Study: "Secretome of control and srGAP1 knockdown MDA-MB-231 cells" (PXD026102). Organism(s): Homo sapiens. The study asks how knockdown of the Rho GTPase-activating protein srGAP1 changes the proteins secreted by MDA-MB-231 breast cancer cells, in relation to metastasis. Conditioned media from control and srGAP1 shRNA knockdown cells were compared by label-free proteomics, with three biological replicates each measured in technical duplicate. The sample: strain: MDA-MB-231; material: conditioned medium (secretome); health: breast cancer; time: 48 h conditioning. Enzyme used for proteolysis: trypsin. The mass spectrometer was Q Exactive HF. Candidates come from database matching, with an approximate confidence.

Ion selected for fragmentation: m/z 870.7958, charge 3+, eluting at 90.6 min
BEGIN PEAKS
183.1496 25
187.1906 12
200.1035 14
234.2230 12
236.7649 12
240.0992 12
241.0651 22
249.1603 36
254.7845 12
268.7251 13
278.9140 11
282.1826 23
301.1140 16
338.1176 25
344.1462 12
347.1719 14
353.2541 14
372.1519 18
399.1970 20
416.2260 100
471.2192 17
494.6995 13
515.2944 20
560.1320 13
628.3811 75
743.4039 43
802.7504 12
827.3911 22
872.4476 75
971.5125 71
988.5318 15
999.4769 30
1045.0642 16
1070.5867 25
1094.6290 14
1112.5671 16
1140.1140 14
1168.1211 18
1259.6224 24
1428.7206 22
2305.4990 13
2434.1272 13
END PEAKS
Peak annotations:
* 200.1035 = y4-17^2
* 249.1603 = a2
* 282.1826 = int PAL
* 344.1462 = int VED
* 399.1970 = y4-17
* 416.2260 = y4
* 515.2944 = y5
* 628.3811 = y6
* 743.4039 = y7
* 872.4476 = y8
* 971.5125 = y9
* 988.5318 = y18^2
* 999.4769 = b9
* 1045.0642 = y19^2
* 1070.5867 = y10
* 1112.5671 = b10
* 1259.6224 = b11
Putative peptide: LYGSTLNIDLFPALVVEDLVPGSR, carrying a sodium ion in place of a proton (+21.982 Da) at an undetermined site
Estimated confidence: very likely, 90%
Protein's organism: Homo sapiens
Measured neutral mass: 2609.366 Da